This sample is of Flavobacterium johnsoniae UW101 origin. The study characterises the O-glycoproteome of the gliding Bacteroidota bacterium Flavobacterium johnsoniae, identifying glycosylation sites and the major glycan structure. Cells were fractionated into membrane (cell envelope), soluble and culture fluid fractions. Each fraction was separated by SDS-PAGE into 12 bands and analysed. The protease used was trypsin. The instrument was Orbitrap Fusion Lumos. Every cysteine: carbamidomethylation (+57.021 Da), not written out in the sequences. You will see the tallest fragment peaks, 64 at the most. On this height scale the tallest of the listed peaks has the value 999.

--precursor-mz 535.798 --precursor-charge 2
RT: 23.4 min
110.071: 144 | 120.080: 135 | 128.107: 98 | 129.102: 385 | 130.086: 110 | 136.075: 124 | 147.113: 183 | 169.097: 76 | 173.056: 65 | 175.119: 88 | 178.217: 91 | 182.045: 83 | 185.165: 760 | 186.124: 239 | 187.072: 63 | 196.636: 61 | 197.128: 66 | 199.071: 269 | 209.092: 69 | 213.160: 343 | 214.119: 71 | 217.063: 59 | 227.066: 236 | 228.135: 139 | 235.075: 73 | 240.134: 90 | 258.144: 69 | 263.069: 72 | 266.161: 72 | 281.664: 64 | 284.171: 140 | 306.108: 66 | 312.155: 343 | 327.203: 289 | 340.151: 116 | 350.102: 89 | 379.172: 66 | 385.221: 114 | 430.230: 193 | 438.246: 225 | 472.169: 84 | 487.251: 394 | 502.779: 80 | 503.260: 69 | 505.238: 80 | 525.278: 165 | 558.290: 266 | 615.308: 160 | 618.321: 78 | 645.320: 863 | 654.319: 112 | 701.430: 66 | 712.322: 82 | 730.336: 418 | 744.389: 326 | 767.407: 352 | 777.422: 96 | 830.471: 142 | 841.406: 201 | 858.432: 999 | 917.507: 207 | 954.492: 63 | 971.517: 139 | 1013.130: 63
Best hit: VLNVSAGPGEK
Confidence: very high
Other possibilities: n/a
Modifications: none | Elemental formula: C46H79N13O16 | Calculated monoisotopic mass: 1069.5768 Da | Intensity explained: 54% | Backbone bonds with an ion: 8 of 10 | From protein: Uncharacterized protein (Fjoh_3246, A5FEV3) | Position in protein: 34-44 | Organism: Flavobacterium johnsoniae | Residues whose order the peaks leave open: P8-E10
Ions assigned:
110.071: 144 (?) | 120.080: 135 (?) | 128.107: 98 (?) | 129.102: 385 (y1-H2O) | 130.086: 110 (y1-NH3) | 136.075: 124 (?) | 147.113: 183 (y1) | 169.097: 76 (?) | 173.056: 65 (?) | 175.119: 88 (?) | 178.217: 91 (?) | 182.045: 83 (?) | 185.165: 760 (a2) | 186.124: 239 (int. NV-CO) | 187.072: 63 (int. GE) | 196.636: 61 (?) | 197.128: 66 (?) | 199.071: 269 (?) | 209.092: 69 (?) | 213.160: 343 (b2) | 214.119: 71 (int. NV) | 217.063: 59 (?) | 227.066: 236 (?) | 228.135: 139 (int. LN) | 235.075: 73 (?) | 240.134: 90 (?) | 258.144: 69 (y2-H2O) | 263.069: 72 (?) | 266.161: 72 (?) | 281.664: 64 (?) | 284.171: 140 (?) | 306.108: 66 (?) | 312.155: 343 (?) | 327.203: 289 (b3) | 340.151: 116 (?) | 350.102: 89 (?) | 379.172: 66 (?) | 385.221: 114 (?) | 430.230: 193 (y4) | 438.246: 225 (?) | 472.169: 84 (?) | 487.251: 394 (y5) | 502.779: 80 (?) | 503.260: 69 (?) | 505.238: 80 (?) | 525.278: 165 (?) | 558.290: 266 (y6) | 615.308: 160 (?) | 618.321: 78 (?) | 645.320: 863 (y7) | 654.319: 112 (?) | 701.430: 66 (?) | 712.322: 82 (?) | 730.336: 418 (?) | 744.389: 326 (y8) | 767.407: 352 (?) | 777.422: 96 (b9-H2O) | 830.471: 142 (?) | 841.406: 201 (y9-NH3) | 858.432: 999 (y9) | 917.507: 207 (?) | 954.492: 63 (y10-NH3) | 971.517: 139 (y10) | 1013.130: 63 (?)